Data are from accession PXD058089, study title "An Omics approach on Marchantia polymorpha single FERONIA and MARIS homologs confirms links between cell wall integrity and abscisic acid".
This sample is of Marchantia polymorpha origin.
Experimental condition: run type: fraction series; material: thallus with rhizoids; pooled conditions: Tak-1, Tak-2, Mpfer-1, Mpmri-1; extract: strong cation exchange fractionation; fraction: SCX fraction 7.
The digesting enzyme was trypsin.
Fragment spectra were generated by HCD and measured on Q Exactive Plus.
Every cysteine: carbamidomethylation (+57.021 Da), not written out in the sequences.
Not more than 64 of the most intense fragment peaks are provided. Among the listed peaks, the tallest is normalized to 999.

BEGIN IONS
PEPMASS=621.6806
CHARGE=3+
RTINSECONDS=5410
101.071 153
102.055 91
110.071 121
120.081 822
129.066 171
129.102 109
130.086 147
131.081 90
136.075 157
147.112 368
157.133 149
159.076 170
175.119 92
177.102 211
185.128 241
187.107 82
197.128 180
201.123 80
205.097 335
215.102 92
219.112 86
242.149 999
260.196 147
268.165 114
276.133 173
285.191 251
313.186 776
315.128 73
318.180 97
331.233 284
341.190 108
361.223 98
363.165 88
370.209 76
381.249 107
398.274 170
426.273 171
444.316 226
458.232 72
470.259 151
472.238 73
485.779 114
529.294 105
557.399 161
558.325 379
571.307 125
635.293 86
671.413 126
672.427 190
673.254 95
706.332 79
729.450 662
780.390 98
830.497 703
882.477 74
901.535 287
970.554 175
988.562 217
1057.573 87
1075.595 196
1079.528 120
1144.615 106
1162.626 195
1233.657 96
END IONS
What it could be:
- VDDTVHLLDAILPQSVK [probable, 90%]
Modifications: none
Formula: C83H139N21O27
Explained intensity: 17%
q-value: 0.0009
Neutral mass: 1862.020 Da
Order not shown by the fragments: D3-L7, D9-A10, P13-V16
Interpreted peaks:
mz,ion
101.071,imm Q
110.071,imm H
129.102,y1-H2O
130.086,y1-NH3
147.112,y1
187.107,a2
215.102,b2
485.779,y9 2+
558.325,y5
671.413,y6
780.390,b7
882.477,y16 2+
970.554,y9
1079.528,b10